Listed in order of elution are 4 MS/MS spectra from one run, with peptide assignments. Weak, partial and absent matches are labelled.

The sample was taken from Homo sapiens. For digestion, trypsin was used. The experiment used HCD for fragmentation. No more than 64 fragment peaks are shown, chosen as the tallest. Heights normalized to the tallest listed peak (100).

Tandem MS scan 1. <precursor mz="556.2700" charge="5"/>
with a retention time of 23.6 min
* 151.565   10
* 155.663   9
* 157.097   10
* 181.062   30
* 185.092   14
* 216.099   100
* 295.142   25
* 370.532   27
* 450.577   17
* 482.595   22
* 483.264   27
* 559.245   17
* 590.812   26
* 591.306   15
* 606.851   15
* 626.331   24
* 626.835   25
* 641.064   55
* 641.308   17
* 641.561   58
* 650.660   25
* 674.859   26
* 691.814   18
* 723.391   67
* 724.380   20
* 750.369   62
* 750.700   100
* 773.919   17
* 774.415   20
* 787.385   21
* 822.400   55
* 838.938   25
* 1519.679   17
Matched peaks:
- 370.53: y9+++
- 590.81: y10++
- 626.33: y11++
- 674.86: y12++
- 723.39: y13++
- 482.60: y13+++
- 773.92: y14++
- 650.66: y17+++
- 750.37: y20+++
- 216.10: b2
- 724.38: y6-NH3
- 295.14: b3-H2O
- 157.10: internal-PS-CO
- 185.09: internal-PS
- 626.84: y11++ 13C
- 750.70: y20+++ 13C
- 774.42: y14++ 13C
Rank 1: SQPSQPSDHHETPPAAPDRNPQNIR with an M+1 precursor (confidence 0.60) or SQPSQ(+0.98)PSDHHETPPAAPDRNPQNIR (confidence 0.30)
Source protein: Neural cell adhesion molecule L1-like protein (CHL1, O00533)
Neutral mass: 2776.314 Da (M+1 peak)

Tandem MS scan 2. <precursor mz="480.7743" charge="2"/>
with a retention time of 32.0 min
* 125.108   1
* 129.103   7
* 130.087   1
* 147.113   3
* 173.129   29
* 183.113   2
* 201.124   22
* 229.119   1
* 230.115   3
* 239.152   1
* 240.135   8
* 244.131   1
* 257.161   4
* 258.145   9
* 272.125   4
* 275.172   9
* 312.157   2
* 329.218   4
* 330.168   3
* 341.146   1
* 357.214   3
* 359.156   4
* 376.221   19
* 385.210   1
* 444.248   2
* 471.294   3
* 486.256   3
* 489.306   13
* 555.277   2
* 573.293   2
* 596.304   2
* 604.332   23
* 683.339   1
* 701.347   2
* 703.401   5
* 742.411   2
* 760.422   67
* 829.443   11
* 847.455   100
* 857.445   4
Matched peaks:
- 147.11: y1
- 275.17: y2
- 376.22: y3
- 489.31: y4
- 604.33: y5
- 703.40: y6
- 760.42: y7
- 847.46: y8
- 201.12: b2
- 258.15: b3
- 357.21: b4
- 129.10: y1-H2O
- 130.09: y1-NH3
- 257.16: y2-H2O
- 471.29: y4-H2O
- 742.41: y7-H2O
- 829.44: y8-H2O
- 183.11: b2-H2O
- 240.14: b3-H2O
- 173.13: a2
- 329.22: a4
- 229.12: internal-N(+0.98)L
- 230.12: internal-TQ
- 244.13: internal-SGV
- 272.13: internal-GVN(+0.98)
- 312.16: internal-N(+0.98)LT-H2O
- 330.17: internal-N(+0.98)LT
- 359.16: internal-SGVN(+0.98)
- 385.21: internal-GVN(+0.98)L
Rank 1: ISGVN(+0.98)LTQK (confidence 0.99)
Explained intensity: 94%
Bonds covered: 8 of 8
Source protein: Neural cell adhesion molecule L1-like protein (CHL1, O00533)
Neutral mass: 959.534 Da
Stretches of unproven order: none

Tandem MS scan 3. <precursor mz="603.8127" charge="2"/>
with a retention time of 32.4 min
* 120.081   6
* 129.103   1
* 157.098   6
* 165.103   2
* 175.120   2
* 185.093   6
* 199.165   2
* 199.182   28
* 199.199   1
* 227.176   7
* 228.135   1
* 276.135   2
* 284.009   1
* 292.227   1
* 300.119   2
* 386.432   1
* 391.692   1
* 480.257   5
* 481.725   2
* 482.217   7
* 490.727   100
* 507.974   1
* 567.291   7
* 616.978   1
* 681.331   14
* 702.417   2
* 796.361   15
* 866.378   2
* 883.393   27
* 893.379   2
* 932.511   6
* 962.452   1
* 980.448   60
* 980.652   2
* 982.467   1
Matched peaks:
- 175.12: y1
- 480.26: y4
- 567.29: y5
- 681.33: y6
- 796.36: y7
- 883.39: y8
- 980.45: y9
- 490.73: y9++
- 227.18: b2
- 481.73: y9-H2O++
- 482.22: y9-NH3++
- 199.18: a2
- 157.10: internal-PS-CO
- 185.09: internal-PS
- 300.12: internal-PSN(+0.98)
- 120.08: imm(F)
Rank 1: IIPSN(+0.98)NSGTFR (confidence 0.95)
Explained intensity: 90%
Bonds covered: 7 of 10
Source protein: Neural cell adhesion molecule L1-like protein (CHL1, O00533)
Neutral mass: 1205.611 Da
Stretches of unproven order: G8-F10

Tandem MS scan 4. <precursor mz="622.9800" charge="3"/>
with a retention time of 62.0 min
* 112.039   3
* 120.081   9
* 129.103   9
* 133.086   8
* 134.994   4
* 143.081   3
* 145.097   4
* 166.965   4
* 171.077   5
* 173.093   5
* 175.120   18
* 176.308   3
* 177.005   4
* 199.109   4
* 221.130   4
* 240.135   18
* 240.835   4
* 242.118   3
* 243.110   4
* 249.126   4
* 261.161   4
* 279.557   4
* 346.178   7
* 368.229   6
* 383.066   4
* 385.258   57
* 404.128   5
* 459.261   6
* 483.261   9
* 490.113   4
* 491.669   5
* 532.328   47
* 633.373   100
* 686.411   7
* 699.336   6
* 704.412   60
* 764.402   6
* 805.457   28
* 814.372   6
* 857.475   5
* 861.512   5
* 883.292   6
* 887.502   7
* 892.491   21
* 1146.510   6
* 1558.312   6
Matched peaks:
- 175.12: y1
- 385.26: y3
- 532.33: y4
- 633.37: y5
- 704.41: y6
- 805.46: y7
- 892.49: y8
- 368.23: y3-NH3
- 240.14: b2-H2O
- 483.26: b5-H2O
- 699.34: b7-H2O
- 145.10: internal-TA-CO
- 173.09: internal-TA
- 221.13: internal-TF-CO
- 249.13: internal-TF
- 346.18: internal-TFP
- 459.26: internal-TFPL
- 120.08: imm(F)
Rank 1: EKGSVESNGSSTATFPLR (confidence 0.90)
Explained intensity: 74%
Bonds covered: 7 of 17
Source protein: Neural cell adhesion molecule L1-like protein (CHL1, O00533)
Neutral mass: 1865.918 Da
Stretches of unproven order: E1-S10, P16-L17